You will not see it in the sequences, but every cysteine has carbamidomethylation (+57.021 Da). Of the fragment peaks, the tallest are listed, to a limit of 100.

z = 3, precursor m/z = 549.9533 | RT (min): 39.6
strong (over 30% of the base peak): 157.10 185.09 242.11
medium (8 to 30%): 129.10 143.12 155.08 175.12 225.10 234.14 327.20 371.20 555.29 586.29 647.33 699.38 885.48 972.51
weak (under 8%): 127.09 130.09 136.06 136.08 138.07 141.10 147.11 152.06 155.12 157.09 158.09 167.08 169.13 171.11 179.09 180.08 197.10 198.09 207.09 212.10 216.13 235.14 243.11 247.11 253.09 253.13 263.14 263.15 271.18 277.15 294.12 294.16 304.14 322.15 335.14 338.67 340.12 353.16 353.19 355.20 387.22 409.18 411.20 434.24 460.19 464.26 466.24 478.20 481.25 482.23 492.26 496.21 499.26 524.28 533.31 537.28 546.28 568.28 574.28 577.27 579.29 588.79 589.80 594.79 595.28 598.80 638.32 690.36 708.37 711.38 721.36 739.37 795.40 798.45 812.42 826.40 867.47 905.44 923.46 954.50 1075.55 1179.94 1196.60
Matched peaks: 147.11 = y1+ +K | 234.14 = y2+ +S | 371.20 = y3+ +H | 499.26 = y4+ +Q | 586.29 = y5+ +S | 699.38 = y6+ +I | 798.45 = y7+ +V | 885.48 = y8+ +S | 972.51 = y9+ +S | 555.29 = y10++ +H | 1196.60 = y11+ +S | 598.80 = y11++ | 647.33 = y12++ +P | 185.09 = b2+ +(+26.02)-SA | 242.11 = b3+ +G | 355.20 = b4+ +L | 338.67 = b7++ +PSH | 129.10 = y1-H2O+ | 130.09 = y1-NH3+ | 216.13 = y2-H2O+ | 353.19 = y3-H2O+ | 481.25 = y4-H2O+ | 482.23 = y4-NH3+ | 568.28 = y5-H2O+ | 867.47 = y8-H2O+ | 954.50 = y9-H2O+ | 546.28 = y10-H2O++ | 589.80 = y11-H2O++ | 638.32 = y12-H2O++ | 167.08 = b2-H2O+ | 434.24 = b5-H2O+ | 466.24 = b10-H2O++ | 157.10 = a2+ | 327.20 = a4+ | 143.12 = int(GL-CO) | 171.11 = int(GL) | 197.10 = int(SH-CO) | 207.09 = int(SH-H2O) | 225.10 = int(SH) | 304.14 = int(PSH-H2O) | 322.15 = int(PSH) | 335.14 = int(SQH-H2O) | 353.16 = int(SQH) | 387.22 = int(SSVI) | 409.18 = int(PSHS) | 411.20 = int(HSSV) | 496.21 = int(PSHSS) | 595.28 = int(PSHSSV)
Call: (+26.02)-SAGLPSHSSVISQHSK
Match probability: 90%
Modified residues: an acetaldehyde adduct on the N-terminus; Calculated mass: 1646.8376 Da; Explained intensity: 76%; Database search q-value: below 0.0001; Protein: Alpha-ketoglutarate dehydrogenase component 4 (KGD4, P82909); Organism: Homo sapiens

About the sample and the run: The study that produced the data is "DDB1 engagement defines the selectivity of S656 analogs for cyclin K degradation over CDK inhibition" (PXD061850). Sample from Homo sapiens. Sample conditions: strain: OCI-AML5; material: cells. Digestion was done with trypsin. Note that the data were acquired on Q Exactive HF with HCD fragmentation.